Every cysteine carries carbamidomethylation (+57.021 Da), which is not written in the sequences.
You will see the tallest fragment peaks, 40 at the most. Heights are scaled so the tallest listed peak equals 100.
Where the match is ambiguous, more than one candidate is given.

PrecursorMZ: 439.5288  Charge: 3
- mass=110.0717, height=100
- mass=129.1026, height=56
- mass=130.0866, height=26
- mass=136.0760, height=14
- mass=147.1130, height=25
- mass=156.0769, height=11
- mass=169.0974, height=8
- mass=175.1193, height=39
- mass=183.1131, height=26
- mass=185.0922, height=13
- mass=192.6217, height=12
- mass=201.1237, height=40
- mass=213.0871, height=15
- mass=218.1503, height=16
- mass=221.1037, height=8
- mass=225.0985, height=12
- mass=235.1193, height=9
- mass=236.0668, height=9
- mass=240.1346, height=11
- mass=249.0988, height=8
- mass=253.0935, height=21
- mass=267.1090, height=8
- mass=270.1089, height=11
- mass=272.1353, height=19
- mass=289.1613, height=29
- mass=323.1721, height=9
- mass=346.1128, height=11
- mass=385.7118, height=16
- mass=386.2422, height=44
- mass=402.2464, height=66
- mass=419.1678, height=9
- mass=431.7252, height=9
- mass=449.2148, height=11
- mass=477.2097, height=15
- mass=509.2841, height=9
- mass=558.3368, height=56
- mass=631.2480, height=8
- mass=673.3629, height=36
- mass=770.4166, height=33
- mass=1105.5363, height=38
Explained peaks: y(1) at 175.1193; y(2) at 289.1613; y(3) at 402.2464; y(5) at 558.3368; y(6) at 673.3629; y(7) at 770.4166; y(7)²⁺ at 385.7118; y(2)-NH3 at 272.1353; y(10)-CH4SO at 1105.5363; int. PD-CO at 185.0922; int. PD at 213.0871; int. DH-CO at 225.0985; int. HP at 235.1193; int. DH at 253.0935; int. PDG at 270.1089; imm(H) at 110.0717
Top hit: M[Oxidation]M[Oxidation]DHPDGVINR
Posterior probability: 99%
Alternative assignments: none found
Modified residues: oxidation on M1 and oxidation on M2
Elemental formula: C52H85N17O19S2
Precursor mass error: -0.3 ppm
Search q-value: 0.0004
Order not fixed by the main ion series: M1-H4, G7-V8

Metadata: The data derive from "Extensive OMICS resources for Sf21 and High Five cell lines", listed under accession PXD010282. Species in the dataset: Spodoptera frugiperda and Trichoplusia ni. The sample: strain: Sf21; material: cells; extract: tryptic peptides, high pH reversed-phase prefractionated; method: MaxQuant Andromeda peak list, HCD FTMS. Peptides were produced with trypsin as the protease. Note that fragments of known charge are reported as if singly charged.